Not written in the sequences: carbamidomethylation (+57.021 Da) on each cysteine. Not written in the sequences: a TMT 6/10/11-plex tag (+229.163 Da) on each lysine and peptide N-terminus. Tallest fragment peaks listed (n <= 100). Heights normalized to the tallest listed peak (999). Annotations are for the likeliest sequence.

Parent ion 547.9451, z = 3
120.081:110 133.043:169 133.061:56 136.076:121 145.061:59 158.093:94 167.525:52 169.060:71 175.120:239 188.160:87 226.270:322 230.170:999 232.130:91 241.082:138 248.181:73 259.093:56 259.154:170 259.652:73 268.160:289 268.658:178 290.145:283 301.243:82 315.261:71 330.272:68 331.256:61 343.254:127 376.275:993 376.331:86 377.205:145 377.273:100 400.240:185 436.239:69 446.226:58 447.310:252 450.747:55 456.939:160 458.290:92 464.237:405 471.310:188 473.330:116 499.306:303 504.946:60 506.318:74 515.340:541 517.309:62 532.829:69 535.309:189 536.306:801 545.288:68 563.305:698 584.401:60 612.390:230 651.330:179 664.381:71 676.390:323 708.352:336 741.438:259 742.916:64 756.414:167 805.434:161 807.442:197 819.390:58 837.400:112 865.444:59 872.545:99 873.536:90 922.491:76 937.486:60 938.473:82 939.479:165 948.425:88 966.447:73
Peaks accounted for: {"376.275": "y1+ +K", "536.306": "y2+ +C", "268.658": "y2++", "651.330": "y3+ +D", "708.352": "y4+ +G", "837.400": "y5+ +E", "966.447": "y6+ +E", "377.205": "b1+ +M[Oxidation]", "464.237": "b2+ +S", "563.305": "b3+ +V", "676.390": "b4+ +I", "805.434": "b5+ +E", "819.390": "y5-H2O+", "948.425": "y6-H2O+", "400.240": "b2-CH4SO+", "446.226": "b2-H2O+", "499.306": "b3-CH4SO+", "545.288": "b3-H2O+", "612.390": "b4-CH4SO+", "741.438": "b5-CH4SO+", "436.239": "a2+", "535.309": "a3+", "133.043": "Imm-C(cam)", "230.170": "intact tag"}
Shortlist:
1. M[Oxidation]SVIEEGDCK (prob. 99%)
Modified residues: oxidation on M1
Monoisotopic mass: 1640.8155 Da
Explained intensity: 55%
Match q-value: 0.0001
Neutral mass: 1640.813 Da
Order taken from the database: none

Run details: The analysed material came from Homo sapiens. Sample details: strain: SaOS-2; material: osteosarcoma cells; tmt mix: MST4 overexpression and empty vector control, three replicates each. Cleavage enzyme: trypsin. The fragmentation method was HCD, and the measurements were made on Orbitrap Fusion.